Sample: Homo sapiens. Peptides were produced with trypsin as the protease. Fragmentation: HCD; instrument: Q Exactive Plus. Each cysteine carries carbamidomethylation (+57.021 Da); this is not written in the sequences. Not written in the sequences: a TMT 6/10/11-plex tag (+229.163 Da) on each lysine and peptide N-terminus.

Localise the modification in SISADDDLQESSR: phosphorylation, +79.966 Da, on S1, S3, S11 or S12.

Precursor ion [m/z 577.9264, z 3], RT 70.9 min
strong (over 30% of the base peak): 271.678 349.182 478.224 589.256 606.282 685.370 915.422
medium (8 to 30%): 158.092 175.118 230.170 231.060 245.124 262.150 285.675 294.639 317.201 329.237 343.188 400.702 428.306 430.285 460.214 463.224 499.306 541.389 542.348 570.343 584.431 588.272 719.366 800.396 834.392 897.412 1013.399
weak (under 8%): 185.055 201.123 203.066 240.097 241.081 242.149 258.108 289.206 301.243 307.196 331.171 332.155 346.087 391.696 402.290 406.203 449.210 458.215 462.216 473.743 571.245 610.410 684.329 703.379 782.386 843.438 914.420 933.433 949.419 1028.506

A modification at S3 accounts for b(1) at 317.201 and b(2) at 430.285, whereas one at S1 does not. Ion(s) y(3) at 349.182, y(4) at 478.224 and y(5) at 606.282: match for S3, no match for S11. y(3) at 349.182, y(4) at 478.224 and y(5) at 606.282 can be matched with the modification on S3, but not with it on S12. S3 is the modified position, so the peptide reads SIS[Phospho]ADDDLQESSR.

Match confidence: 0.99
Peak annotations: 158.092 -> y(1)-NH3, 175.118 -> y(1), 203.066 -> internal-DD-CO, 230.170 -> cleaved tag, 231.060 -> internal-DD, 240.097 -> internal-QE-H2O, 242.149 -> internal-LQ, 245.124 -> y(2)-NH3, 258.108 -> internal-QE, 262.150 -> y(2), 289.206 -> a(1), 294.639 -> y(5)-H2O++, 317.201 -> b(1), 331.171 -> y(3)-H2O, 332.155 -> y(3)-NH3, 346.087 -> internal-DDD, 349.182 -> y(3), 402.290 -> a(2), 430.285 -> b(2), 460.214 -> y(4)-H2O, 478.224 -> y(4), 499.306 -> b(3)-H3PO4, 570.343 -> b(4)-H3PO4, 588.272 -> y(5)-H2O, 589.256 -> y(5)-NH3, 606.282 -> y(5), 685.370 -> b(5)-H3PO4, 719.366 -> y(6), 800.396 -> b(6)-H3PO4, 834.392 -> y(7), 915.422 -> b(7)-H3PO4, 949.419 -> y(8), 1013.399 -> b(7), 1028.506 -> b(8)-H3PO4